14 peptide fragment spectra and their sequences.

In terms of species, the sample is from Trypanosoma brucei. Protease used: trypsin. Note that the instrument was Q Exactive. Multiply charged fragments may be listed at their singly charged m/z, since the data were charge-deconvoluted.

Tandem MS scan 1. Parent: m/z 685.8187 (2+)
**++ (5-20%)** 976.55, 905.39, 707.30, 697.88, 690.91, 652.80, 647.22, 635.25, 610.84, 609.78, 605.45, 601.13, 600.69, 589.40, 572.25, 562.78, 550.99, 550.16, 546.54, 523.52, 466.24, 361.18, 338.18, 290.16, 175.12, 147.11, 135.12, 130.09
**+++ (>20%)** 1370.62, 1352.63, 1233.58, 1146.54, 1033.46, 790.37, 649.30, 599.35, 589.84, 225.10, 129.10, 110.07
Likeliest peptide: HSIQDNVSEGER
Confidence: 0.99
Peak identities: 110.07 immonium H, 175.12 y1, 225.10 b2, 338.18 b3, 361.18 y3, 466.24 b4, 790.37 y7, 905.39 y8, 1033.46 y9, 1146.54 y10, 1233.58 y11, 1370.62 parent

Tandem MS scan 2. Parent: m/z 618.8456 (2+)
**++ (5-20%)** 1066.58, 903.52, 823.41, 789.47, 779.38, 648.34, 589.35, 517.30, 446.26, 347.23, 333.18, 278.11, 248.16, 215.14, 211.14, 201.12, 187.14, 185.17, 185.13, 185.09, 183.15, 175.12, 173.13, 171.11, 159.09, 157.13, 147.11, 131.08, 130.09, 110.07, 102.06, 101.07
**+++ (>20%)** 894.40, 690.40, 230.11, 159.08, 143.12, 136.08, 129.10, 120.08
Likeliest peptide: GLYNVTLEVTK
Confidence: 0.99
Peak identities: 102.06 immonium E, 129.10 y1-H2O, 130.09 y1-NH3, 136.08 immonium Y, 143.12 a2, 147.11 y1, 171.11 b2, 173.13 internal-VT-CO, 187.14 internal-TL-CO, 201.12 internal-VT, 215.14 internal-TL, 248.16 y2, 278.11 internal-YN, 347.23 y3, 589.35 y5, 648.34 b6, 690.40 y6, 789.47 y7, 903.52 y8, 1066.58 y9

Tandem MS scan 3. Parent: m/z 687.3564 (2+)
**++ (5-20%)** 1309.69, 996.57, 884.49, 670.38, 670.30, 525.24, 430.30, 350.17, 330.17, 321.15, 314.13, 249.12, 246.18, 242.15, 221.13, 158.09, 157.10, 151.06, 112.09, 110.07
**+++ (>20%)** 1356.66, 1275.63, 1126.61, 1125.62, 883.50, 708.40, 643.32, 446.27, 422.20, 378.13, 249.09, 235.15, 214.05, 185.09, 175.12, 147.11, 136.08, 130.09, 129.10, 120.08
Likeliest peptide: TM(ox)EINTTHAIVK
Confidence: 0.99
Peak identities: 110.07 immonium H, 129.10 y1-H2O, 130.09 y1-NH3, 147.11 y1, 185.09 b2-CH4SO, 246.18 y2, 249.09 b2, 314.13 b3-CH4SO, 378.13 b3, 430.30 y4, 883.50 y8, 996.57 y9, 1125.62 y10

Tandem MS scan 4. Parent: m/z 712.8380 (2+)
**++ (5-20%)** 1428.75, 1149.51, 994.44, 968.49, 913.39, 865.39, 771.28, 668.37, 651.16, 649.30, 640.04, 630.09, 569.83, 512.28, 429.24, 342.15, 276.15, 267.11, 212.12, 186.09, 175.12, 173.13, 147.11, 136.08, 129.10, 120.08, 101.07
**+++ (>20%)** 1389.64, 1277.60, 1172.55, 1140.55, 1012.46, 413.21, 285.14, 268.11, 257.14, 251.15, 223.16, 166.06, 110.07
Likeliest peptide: FHGDNWGVVHEK
Confidence: 0.99
Peak identities: 110.07 immonium H, 120.08 immonium F, 129.10 y1-H2O, 147.11 y1, 257.14 a2, 267.11 internal-HE, 276.15 y2, 285.14 b2, 342.15 b3, 413.21 y3, 512.28 y4, 668.37 y6, 913.39 b8, 968.49 y8, 994.44 b9-H2O, 1012.46 b9, 1140.55 y10, 1149.51 b10, 1277.60 y11

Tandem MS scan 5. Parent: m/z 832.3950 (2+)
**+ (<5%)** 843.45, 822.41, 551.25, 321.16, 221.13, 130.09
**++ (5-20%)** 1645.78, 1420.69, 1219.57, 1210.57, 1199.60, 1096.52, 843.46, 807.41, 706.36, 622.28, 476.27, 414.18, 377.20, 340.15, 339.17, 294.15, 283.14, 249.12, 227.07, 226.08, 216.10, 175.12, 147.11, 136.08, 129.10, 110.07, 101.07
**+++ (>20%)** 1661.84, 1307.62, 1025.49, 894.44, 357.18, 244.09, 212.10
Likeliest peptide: QDLPNAMSTTEVTEK
Confidence: 0.99
Peak identities: 101.07 a1, 129.10 y1-H2O, 130.09 y1-NH3, 147.11 y1, 212.10 internal-PN, 216.10 a2, 226.08 b2-H2O, 227.07 b2-NH3, 244.09 b2, 283.14 internal-PNA, 339.17 b3-H2O, 340.15 b3-NH3, 357.18 b3, 377.20 y3, 414.18 internal-PNAM, 476.27 y4, 551.25 b5-NH3, 622.28 b6-NH3, 706.36 y6, 807.41 y7, 894.44 y8, 1025.49 y9, 1096.52 y10, 1210.57 y11, 1307.62 y12, 1420.69 y13

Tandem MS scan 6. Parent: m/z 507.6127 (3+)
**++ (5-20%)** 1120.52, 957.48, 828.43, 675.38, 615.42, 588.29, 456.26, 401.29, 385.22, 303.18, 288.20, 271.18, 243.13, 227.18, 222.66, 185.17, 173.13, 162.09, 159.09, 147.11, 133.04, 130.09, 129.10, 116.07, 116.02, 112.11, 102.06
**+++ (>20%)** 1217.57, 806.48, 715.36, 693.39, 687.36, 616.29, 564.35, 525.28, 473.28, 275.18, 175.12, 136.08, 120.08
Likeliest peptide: RLDAC(cam)VLEYLLR
Confidence: 0.99
Peak identities: 102.06 immonium E, 133.04 immonium C(cam), 136.08 immonium Y, 175.12 y1, 227.18 internal-LL, 243.13 internal-LE, 271.18 y2-NH3, 288.20 y2, 385.22 b3, 401.29 y3, 456.26 b4, 564.35 y4, 588.29 a5, 616.29 b5, 675.38 y5-H2O, 687.36 a6, 693.39 y5, 715.36 b6, 806.48 y6, 957.48 b8

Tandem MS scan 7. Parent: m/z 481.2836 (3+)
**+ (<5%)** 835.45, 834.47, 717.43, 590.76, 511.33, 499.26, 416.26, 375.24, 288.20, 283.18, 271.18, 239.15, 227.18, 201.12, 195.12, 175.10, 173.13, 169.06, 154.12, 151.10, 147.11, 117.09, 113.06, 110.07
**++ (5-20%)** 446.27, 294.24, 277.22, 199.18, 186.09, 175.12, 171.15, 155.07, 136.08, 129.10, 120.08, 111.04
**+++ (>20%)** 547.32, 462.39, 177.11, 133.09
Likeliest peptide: ANIEAILSTLQIR
Confidence: 0.90
Peak identities: 169.06 b2-NH3, 175.12 y1, 186.09 b2, 271.18 a3, 288.20 y2, 416.26 y3, 717.43 y6

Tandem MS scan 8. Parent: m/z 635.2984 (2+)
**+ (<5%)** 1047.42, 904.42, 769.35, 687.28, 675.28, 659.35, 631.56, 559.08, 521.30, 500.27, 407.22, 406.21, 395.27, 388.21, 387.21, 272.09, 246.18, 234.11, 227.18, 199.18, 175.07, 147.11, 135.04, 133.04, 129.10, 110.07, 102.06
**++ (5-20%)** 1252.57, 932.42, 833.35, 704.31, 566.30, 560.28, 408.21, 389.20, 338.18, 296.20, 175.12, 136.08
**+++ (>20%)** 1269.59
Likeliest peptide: RMAETDVEYR
Confidence: 0.90
Peak identities: 102.06 immonium E, 136.08 immonium Y, 175.12 y1, 338.18 y2, 566.30 y4, 687.28 b6-NH3, 704.31 b6, 904.42 a8, 932.42 b8, 1269.59 parent

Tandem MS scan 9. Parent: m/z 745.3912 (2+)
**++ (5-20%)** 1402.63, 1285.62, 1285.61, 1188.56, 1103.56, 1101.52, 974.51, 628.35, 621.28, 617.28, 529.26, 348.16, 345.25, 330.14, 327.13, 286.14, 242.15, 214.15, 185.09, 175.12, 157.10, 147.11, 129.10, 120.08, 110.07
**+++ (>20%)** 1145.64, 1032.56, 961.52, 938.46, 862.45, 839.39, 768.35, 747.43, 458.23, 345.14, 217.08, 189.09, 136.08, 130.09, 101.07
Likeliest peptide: SEQLAVDTATEVVK
Confidence: 0.99
Peak identities: 101.07 immonium Q, 129.10 y1-H2O, 130.09 y1-NH3, 147.11 y1, 189.09 a2, 214.15 internal-QL-CO, 217.08 b2, 242.15 internal-QL, 286.14 internal-AVD, 327.13 b3-H2O, 345.14 b3, 345.25 y3, 458.23 b4, 529.26 b5, 628.35 y12-H2O++, 747.43 y7, 862.45 y8, 961.52 y9, 1032.56 y10, 1145.64 y11

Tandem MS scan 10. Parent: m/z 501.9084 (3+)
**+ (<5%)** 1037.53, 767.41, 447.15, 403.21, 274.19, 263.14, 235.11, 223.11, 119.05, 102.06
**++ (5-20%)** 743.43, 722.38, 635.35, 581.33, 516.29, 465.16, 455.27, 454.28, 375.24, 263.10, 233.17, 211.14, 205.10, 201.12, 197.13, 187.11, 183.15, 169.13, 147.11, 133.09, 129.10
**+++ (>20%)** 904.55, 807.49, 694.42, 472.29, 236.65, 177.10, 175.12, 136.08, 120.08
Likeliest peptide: GFFDSDLSYPTVR
Confidence: 0.99
Peak identities: 120.08 immonium F, 136.08 immonium Y, 175.12 y1, 177.10 a2, 201.12 internal-LS, 205.10 b2, 235.11 internal-FD-CO, 236.65 y4++, 263.10 internal-FD, 274.19 y2, 375.24 y3, 454.28 y4-H2O, 455.27 y4-NH3, 465.16 internal-FDSD, 472.29 y4, 635.35 y5, 722.38 y6, 1037.53 y9

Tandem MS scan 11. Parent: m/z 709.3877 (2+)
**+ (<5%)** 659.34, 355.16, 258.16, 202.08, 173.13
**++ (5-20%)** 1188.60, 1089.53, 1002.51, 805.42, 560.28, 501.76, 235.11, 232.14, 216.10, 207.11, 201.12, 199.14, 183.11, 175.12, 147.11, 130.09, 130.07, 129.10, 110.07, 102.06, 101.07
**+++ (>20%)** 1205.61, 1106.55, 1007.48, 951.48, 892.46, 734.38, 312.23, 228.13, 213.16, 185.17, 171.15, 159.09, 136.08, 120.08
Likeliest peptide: VIVVDSAPLYEGR
Confidence: 0.99
Peak identities: 102.06 immonium E, 136.08 immonium Y, 171.15 internal-VV-CO, 175.12 y1, 185.17 a2, 199.14 internal-VV, 213.16 b2, 232.14 y2, 312.23 b3, 734.38 y6, 805.42 y7, 892.46 y8, 1007.48 y9, 1089.53 y10-NH3, 1106.55 y10, 1188.60 y11-NH3, 1205.61 y11

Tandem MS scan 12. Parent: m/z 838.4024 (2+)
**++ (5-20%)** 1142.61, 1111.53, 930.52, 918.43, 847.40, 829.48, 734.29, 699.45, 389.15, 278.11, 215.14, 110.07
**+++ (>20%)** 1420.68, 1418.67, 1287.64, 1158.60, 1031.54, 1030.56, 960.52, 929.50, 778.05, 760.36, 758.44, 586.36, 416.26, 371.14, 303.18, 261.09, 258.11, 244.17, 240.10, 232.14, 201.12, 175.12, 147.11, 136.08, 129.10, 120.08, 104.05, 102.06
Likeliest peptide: EQMEQTDDLGLIAGR
Confidence: 0.99
Peak identities: 102.06 a1, 104.05 immonium M, 175.12 y1, 232.14 y2, 240.10 b2-H2O, 258.11 b2, 261.09 internal-ME, 303.18 y3, 371.14 b3-H2O, 389.15 b3, 416.26 y4, 586.36 y6, 699.45 y7, 929.50 y9, 1030.56 y10, 1158.60 y11, 1287.64 y12

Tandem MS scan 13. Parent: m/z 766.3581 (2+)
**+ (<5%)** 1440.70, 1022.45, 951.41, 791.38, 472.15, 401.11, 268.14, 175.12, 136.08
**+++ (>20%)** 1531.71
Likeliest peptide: (pyro)-QRIEAC(cam)GGC(cam)VVSGR
Confidence: 0.90
Peak identities: 175.12 y1, 268.14 b2, 791.38 y8, 951.41 y9, 1022.45 y10, 1531.71 parent

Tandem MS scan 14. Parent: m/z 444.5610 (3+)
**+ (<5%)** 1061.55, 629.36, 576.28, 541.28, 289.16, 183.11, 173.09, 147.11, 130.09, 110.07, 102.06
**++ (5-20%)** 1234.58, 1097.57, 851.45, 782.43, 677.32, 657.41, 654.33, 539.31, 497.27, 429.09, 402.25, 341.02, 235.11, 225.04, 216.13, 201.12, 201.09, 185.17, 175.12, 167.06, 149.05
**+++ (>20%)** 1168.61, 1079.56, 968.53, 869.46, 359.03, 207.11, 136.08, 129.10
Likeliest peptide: YAEVSKDHLNR
Confidence: 0.99
Peak identities: 102.06 immonium E, 110.07 immonium H, 136.08 immonium Y, 173.09 internal-AE-CO, 175.12 y1, 201.09 internal-AE, 207.11 a2, 216.13 internal-SK, 235.11 b2, 289.16 y2, 402.25 y3, 539.31 y4, 654.33 y5, 782.43 y6, 851.45 y7-H2O, 869.46 y7, 968.53 y8, 1079.56 y9-H2O, 1097.57 y9, 1168.61 y10